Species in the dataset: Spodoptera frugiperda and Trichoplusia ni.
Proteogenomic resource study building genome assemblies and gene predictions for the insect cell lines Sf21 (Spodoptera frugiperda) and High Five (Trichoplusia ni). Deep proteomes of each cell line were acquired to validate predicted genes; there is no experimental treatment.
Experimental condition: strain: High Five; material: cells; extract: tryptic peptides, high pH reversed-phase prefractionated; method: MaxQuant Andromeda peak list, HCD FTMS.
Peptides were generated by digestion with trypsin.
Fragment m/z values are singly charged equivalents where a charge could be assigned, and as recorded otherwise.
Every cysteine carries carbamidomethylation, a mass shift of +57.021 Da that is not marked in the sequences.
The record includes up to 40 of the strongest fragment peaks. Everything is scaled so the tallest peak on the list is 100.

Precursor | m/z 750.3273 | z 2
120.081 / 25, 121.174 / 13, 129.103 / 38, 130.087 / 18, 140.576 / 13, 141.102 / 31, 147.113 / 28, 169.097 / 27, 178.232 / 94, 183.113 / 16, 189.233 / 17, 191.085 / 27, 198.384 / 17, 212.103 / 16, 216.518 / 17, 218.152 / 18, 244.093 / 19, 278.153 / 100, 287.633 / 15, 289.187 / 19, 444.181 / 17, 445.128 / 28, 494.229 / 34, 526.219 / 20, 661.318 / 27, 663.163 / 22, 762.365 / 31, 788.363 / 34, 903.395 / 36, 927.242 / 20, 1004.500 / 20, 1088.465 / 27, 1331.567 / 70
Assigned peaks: 120.081 (F immonium); 129.103 (y1-H2O); 130.087 (y1-NH3); 141.102 (a2); 147.113 (y1); 169.097 (b2); 212.103 (int(PN)); 244.093 (int(NE)); 278.153 (y2); 494.229 (y4); 526.219 (b5); 788.363 (y6); 903.395 (y7); 1088.465 (y9); 1331.567 (y11)
Best candidate: APNENAN[+0.9840]FFTDMK, very strong
Modified residues: deamidation on N7 | Formula: C65H94N16O23S | Monoisotopic mass: 1498.6398 Da | Bond coverage: 8 of 12 | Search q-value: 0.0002 | Source protein: Group XV phospholipase A2-like (LOC113493076, A0A7E5VEK8) | Protein positions: 153-165 | Taxon: Trichoplusia ni | Order not fixed by the main ion series: A1-P2, N3-E4, T10-D11